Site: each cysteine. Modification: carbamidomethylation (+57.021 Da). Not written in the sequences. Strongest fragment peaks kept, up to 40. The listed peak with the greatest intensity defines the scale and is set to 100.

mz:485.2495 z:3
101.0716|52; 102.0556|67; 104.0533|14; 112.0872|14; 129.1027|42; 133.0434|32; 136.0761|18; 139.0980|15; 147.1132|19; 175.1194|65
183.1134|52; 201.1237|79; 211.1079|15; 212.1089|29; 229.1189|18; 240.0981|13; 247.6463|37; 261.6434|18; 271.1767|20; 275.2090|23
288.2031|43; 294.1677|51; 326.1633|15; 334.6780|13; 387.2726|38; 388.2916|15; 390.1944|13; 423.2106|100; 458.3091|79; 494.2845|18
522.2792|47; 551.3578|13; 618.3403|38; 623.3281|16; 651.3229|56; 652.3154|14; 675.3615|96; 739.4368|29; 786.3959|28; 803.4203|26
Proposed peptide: RHEVEQGCAVLR
P(correct): 99%
Alternatives: none close
Monoisotopic mass: 1452.7256 Da
Neutral mass: 1452.727 Da
Termini: one end was not made by the enzyme
Fragment annotation:
- 175.1194: y1
- 288.2031: y2
- 387.2726: y3
- 458.3091: y4
- 618.3403: y5
- 675.3615: y6
- 803.4203: y7
- 294.1677: b2
- 423.2106: b3
- 212.1089: b3++
- 522.2792: b4
- 261.6434: b4++
- 651.3229: b5
- 326.1633: b5++
- 390.1944: b6++
- 271.1767: y2-NH3
- 786.3959: y7-NH3
- 494.2845: a4
- 623.3281: a5
- 201.1237: internal EV-CO
- 211.1079: internal EV-H2O
- 229.1189: internal EV
- 101.0716: immonium Q
- 102.0556: immonium E
- 112.0872: immonium R-NH3
- 133.0434: immonium C(cam)

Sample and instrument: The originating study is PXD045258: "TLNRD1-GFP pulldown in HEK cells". Origin (species): Homo sapiens. The sample: strain: HEK293T; material: cell lysate; genotype: transient expression of GFP-TLNRD1; treatment: GFP-TLNRD1 bait; medium: DMEM with 10% fetal bovine serum; extract: GFP-Trap pulldown. enzyme=trypsin. Measured on Orbitrap Fusion Lumos (HCD).